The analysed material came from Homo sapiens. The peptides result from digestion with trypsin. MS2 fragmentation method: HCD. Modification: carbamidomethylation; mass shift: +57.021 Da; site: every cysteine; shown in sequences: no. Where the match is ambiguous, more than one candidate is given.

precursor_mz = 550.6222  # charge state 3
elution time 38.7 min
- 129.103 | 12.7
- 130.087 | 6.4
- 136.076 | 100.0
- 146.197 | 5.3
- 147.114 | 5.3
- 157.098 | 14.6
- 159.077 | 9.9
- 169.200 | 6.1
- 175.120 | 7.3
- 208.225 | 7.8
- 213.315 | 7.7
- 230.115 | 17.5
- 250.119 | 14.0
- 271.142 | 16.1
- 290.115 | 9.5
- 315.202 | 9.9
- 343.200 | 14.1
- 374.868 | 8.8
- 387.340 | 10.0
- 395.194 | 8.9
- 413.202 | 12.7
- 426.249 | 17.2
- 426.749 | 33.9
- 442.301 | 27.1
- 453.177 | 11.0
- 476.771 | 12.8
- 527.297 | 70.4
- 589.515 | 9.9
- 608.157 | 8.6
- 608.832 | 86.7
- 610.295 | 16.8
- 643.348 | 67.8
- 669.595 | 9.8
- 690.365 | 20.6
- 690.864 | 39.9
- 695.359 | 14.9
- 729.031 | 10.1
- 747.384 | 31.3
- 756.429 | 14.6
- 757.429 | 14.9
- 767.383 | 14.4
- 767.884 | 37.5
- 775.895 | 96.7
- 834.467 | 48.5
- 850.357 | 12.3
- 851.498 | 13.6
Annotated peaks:
175.120,y1 +R
851.498,y6
426.249,y6^2
476.771,y7^2 +T
527.297,y8^2 +T
608.832,y9^2 +Y
690.365,y10^2 +Y
747.384,y11^2 +N
775.895,y12^2 +G
157.098,b2 +VG
271.142,b3 +N
834.467,y6-NH3
767.383,y12-NH3^2
129.103,a2
136.076,Imm-Y
Peptide matches: {"VGNYYTTPIYRFR": "confident"}
Error: +5.2 ppm
Bonds covered: 8 of 12
Source protein: Probable splicing factor YJU2B (YJU2B, P13994)
Protein positions: 76-88